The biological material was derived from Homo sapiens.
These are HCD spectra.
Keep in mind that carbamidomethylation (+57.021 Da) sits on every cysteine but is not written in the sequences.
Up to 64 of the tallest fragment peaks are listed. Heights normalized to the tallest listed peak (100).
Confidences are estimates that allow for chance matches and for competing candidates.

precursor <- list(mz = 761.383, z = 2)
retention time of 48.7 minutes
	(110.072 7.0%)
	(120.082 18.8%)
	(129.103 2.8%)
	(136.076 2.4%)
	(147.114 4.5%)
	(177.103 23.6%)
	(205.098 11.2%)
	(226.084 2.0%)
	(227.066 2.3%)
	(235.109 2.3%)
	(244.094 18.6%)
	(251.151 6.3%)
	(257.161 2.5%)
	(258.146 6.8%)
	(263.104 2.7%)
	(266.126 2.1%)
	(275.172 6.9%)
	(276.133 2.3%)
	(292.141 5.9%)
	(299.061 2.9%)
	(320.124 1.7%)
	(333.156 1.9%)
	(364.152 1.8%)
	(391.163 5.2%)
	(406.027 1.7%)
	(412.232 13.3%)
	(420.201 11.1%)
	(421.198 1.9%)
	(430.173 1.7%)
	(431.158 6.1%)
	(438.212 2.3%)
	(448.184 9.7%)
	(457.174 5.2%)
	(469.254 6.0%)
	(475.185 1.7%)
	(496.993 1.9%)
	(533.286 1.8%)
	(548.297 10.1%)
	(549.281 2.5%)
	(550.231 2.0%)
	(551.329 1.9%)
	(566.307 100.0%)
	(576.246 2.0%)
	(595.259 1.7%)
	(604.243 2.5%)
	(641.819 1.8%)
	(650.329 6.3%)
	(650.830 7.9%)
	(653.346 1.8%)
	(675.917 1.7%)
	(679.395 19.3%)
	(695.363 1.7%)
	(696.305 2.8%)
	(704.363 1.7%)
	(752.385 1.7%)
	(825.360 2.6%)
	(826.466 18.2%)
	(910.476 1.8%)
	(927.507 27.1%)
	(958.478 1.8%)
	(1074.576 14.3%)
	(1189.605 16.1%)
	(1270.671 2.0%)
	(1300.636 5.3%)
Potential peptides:
- GFQDFTFLPGHQK [99%]
Mods: none
Molecular formula: C72H100N18O19
Theoretical neutral mass: 1520.7412 Da
Explained intensity: 86%
Backbone bonds with an ion: 11 of 12
From protein: Protein CNPPD1 (CNPPD1, Q9BV87)
Position in protein: 18-30
Measured neutral mass: 1520.751 Da
Assignments:
	(110.072 7.0%) "immonium H"
	(120.082 18.8%) "immonium F"
	(129.103 2.8%) "y_1-H2O+"
	(136.076 2.4%) "n/a"
	(147.114 4.5%) "y_1+"
	(177.103 23.6%) "a_2+"
	(205.098 11.2%) "b_2+"
	(226.084 2.0%) "n/a"
	(227.066 2.3%) "n/a"
	(235.109 2.3%) "int(DF-CO)"
	(244.094 18.6%) "int(QD)"
	(251.151 6.3%) "n/a"
	(257.161 2.5%) "y_2-H2O+"
	(258.146 6.8%) "y_2-NH3+"
	(263.104 2.7%) "int(DF)"
	(266.126 2.1%) "int(HQ)"
	(275.172 6.9%) "y_2+"
	(276.133 2.3%) "int(FQ)"
	(292.141 5.9%) "int(PGH)"
	(299.061 2.9%) "n/a"
	(320.124 1.7%) "n/a"
	(333.156 1.9%) "b_3+"
	(364.152 1.8%) "int(DFT)"
	(391.163 5.2%) "int(FQD)"
	(406.027 1.7%) "n/a"
	(412.232 13.3%) "y_3+"
	(420.201 11.1%) "int(PGHQ)"
	(421.198 1.9%) "n/a"
	(430.173 1.7%) "b_4-H2O+"
	(431.158 6.1%) "b_4-NH3+"
	(438.212 2.3%) "n/a"
	(448.184 9.7%) "b_4+"
	(457.174 5.2%) "n/a"
	(469.254 6.0%) "y_4+"
	(475.185 1.7%) "n/a"
	(496.993 1.9%) "n/a"
	(533.286 1.8%) "n/a"
	(548.297 10.1%) "n/a"
	(549.281 2.5%) "y_5-NH3+"
	(550.231 2.0%) "n/a"
	(551.329 1.9%) "n/a"
	(566.307 100.0%) "y_5+"
	(576.246 2.0%) "n/a"
	(595.259 1.7%) "b_5+"
	(604.243 2.5%) "n/a"
	(641.819 1.8%) "n/a"
	(650.329 6.3%) "y_11-H2O++"
	(650.830 7.9%) "y_11-NH3++"
	(653.346 1.8%) "n/a"
	(675.917 1.7%) "n/a"
	(679.395 19.3%) "y_6+"
	(695.363 1.7%) "n/a"
	(696.305 2.8%) "b_6+"
	(704.363 1.7%) "n/a"
	(752.385 1.7%) "p-H2O++"
	(825.360 2.6%) "b_7-H2O+"
	(826.466 18.2%) "y_7+"
	(910.476 1.8%) "y_8-NH3+"
	(927.507 27.1%) "y_8+"
	(958.478 1.8%) "n/a"
	(1074.576 14.3%) "y_9+"
	(1189.605 16.1%) "y_10+"
	(1270.671 2.0%) "n/a"
	(1300.636 5.3%) "y_11-NH3+"